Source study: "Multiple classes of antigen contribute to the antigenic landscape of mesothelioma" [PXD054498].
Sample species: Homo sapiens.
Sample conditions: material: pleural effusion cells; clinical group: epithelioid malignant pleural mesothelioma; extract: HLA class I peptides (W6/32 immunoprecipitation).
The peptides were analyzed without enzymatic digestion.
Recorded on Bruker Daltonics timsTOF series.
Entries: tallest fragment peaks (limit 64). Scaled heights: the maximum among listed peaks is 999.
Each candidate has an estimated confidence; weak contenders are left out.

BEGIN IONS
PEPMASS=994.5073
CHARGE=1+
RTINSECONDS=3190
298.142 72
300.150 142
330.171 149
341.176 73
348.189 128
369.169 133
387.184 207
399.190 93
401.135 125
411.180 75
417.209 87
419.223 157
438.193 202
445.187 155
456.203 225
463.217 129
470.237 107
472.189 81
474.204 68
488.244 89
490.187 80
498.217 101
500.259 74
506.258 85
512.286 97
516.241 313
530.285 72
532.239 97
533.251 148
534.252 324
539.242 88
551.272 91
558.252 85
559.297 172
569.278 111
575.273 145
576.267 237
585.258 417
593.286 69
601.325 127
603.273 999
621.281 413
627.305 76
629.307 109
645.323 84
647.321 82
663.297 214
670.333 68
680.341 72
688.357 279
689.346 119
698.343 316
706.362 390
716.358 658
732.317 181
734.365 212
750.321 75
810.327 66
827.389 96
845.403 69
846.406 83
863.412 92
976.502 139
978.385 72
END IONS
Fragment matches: 300.15 -> IAD internal, 348.19 -> b3, 387.18 -> SIAD internal, 419.22 -> b4, 445.19 -> DSIE internal, 506.26 -> a5, 516.24 -> b5-H2O, 534.25 -> b5, 593.29 -> a6, 603.27 -> b6-H2O, 621.28 -> b6, 629.31 -> y6-H2O, 647.32 -> y6, 706.36 -> a7, 716.36 -> b7-H2O, 734.37 -> b7, 845.40 -> b8-H2O, 863.41 -> b8, 976.50 -> prec-H2O
Best hit: FSIADSIEL
Match probability: 0.99
Molecular formula: C45H71N9O16
Precursor error: -1.9 ppm
Intensity explained: 46%
Bonds covered: 6 of 8
Protein: SHC SH2 domain-binding protein 1 (SHCBP1, Q8NEM2)
Position in protein: 395-403
Precursor neutral mass: 993.500 Da
Order taken from the database: F1-I3